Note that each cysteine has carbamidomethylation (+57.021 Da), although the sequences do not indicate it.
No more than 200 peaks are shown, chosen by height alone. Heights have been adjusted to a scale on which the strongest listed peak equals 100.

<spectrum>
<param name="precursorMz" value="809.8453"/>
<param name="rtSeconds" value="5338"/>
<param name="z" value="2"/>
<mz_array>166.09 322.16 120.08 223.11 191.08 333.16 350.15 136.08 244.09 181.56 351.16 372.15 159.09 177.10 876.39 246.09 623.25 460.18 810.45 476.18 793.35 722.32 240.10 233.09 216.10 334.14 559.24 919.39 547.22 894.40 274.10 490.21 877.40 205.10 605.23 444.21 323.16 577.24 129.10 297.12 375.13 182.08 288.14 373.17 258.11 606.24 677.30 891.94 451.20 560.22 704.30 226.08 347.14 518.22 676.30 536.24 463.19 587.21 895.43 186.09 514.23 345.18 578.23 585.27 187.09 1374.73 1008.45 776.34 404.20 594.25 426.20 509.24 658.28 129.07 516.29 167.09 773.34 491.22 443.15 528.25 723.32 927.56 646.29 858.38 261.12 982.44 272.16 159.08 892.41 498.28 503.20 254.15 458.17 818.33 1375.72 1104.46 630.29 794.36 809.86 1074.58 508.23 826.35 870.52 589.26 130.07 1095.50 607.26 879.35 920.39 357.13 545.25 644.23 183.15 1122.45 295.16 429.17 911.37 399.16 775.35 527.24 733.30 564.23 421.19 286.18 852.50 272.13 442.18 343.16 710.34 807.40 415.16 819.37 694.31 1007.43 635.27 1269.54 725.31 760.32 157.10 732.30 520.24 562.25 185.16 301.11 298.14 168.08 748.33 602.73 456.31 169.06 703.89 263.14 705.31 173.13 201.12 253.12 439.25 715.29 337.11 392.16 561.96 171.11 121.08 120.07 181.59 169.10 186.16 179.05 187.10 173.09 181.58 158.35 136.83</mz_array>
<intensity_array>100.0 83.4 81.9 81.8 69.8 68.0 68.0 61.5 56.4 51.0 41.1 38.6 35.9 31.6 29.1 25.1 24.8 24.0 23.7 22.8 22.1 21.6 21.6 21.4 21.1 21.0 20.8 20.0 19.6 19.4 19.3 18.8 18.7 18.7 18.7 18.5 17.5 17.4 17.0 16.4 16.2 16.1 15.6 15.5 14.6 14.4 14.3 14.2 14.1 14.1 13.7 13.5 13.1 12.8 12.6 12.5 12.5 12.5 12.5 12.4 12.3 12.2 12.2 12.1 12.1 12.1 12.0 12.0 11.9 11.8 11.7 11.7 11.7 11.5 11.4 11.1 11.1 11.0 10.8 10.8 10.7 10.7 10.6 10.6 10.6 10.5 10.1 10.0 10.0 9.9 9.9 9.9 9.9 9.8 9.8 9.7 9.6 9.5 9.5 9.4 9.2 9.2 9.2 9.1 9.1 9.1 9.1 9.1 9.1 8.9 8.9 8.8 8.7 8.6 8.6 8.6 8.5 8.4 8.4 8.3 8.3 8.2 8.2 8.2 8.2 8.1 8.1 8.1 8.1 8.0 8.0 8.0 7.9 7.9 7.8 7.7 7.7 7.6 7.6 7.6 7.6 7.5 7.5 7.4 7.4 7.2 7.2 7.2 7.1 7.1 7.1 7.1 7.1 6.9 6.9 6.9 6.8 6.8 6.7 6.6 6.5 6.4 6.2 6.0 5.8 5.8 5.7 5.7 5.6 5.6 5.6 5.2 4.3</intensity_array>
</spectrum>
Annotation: y1 +F 166.09 | y2 +G 223.11 | y3 +Q 351.16 | y5 +NE 594.25 | y7 +TM 826.35 | y12 1269.54 | b2 +YW 350.15 | b3 +T 451.20 | b4 +G 508.23 | b5 +D 623.25 | b6 +V 722.32 | b7 +A 793.35 | b8 +T 894.40 | y2-H2O 205.10 | y3-H2O 333.16 | y3-NH3 334.14 | y4-NH3 463.19 | y8-H2O 879.35 | b4-H2O 490.21 | b5-H2O 605.23 | b6-H2O 704.30 | b7-H2O 775.35 | b8-H2O 876.39 | b9-H2O 1007.43 | b10-NH3 1122.45 | a2 322.16 | internal-VAT-H2O 254.15 | internal-VAT 272.16 | internal-TGD 274.10 | internal-GDVA 343.16 | internal-TMN 347.14 | internal-MNE-H2O 357.13 | internal-NEQ 372.15 | internal-TGDV 373.17 | internal-MNE 375.13 | internal-NEQG 429.17 | internal-WTGD 460.18 | internal-TMNE 476.18 | internal-MNEQ 503.20 | Imm-F 120.08 | Imm-Y 136.08 | Imm-W 159.09 | Imm-F isotope 121.08 | y1 isotope 167.09 | a2 isotope 323.16 | b5-H2O isotope 606.24 | b6-H2O isotope 705.31 | b6 isotope 723.32 | b7 isotope 794.36 | b8-H2O isotope 877.40
Assignment: YWTGDVATMNEQGF, probability 99%
Chemical formula: C72H99N17O24S
Calculated monoisotopic mass: 1617.6770 Da
Share of listed intensity explained: 46%
Cleavages seen: 11 of 13
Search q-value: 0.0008
Protein: Medium-chain acyl-CoA ligase ACSF2, mitochondrial (ACSF2, Q96CM8)
Protein's organism: Homo sapiens
Observed mass: 1617.676 Da

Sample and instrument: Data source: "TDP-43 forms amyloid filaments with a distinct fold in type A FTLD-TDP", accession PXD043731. This sample is of Homo sapiens origin. Digested with chymotrypsin. Instrument: Orbitrap Eclipse, HCD.